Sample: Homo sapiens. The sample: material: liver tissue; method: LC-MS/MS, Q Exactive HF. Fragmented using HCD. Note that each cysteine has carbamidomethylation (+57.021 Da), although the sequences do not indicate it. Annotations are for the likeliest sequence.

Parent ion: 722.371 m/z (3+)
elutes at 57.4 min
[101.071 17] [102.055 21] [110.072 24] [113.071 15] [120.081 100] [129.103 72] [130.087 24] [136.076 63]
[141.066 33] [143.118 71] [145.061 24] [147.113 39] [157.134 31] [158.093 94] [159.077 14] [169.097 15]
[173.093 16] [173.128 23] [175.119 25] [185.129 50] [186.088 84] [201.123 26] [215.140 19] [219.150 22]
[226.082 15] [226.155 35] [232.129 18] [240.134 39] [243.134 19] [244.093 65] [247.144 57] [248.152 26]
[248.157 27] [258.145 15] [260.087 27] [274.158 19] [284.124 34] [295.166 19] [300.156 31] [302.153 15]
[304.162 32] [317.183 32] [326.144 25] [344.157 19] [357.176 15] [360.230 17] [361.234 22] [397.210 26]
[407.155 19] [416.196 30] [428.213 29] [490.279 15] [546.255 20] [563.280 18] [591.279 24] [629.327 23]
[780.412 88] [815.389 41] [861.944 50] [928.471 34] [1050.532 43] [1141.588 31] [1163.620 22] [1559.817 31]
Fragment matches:
ion	m/z
y1+	147.113
y2+	248.157
y9+	1050.532
y10+	1163.620
y14+	1559.817
y14++	780.412
y15++	861.944
b2+	186.088
b4+	344.157
y1-H2O+	129.103
y1-NH3+	130.087
b3-NH3+	226.082
b4-H2O+	326.144
a2+	158.093
int GTV-H2O	240.134
int GTV	258.145
int PAD	284.124
int ADL	300.156
int STK	317.183
int PADL	397.210
imm E	102.055
imm Y	136.076
Candidates:
1. NAGTVYPADLLSTKDEEITK | 90%
Mods: none
Molecular formula: C94H153N23O35
Calculated monoisotopic mass: 2164.0899 Da
Species: Homo sapiens
Precursor neutral mass: 2164.091 Da
Stretches of unproven order: N1-A2, G3-T4, P7-L10, S12-I18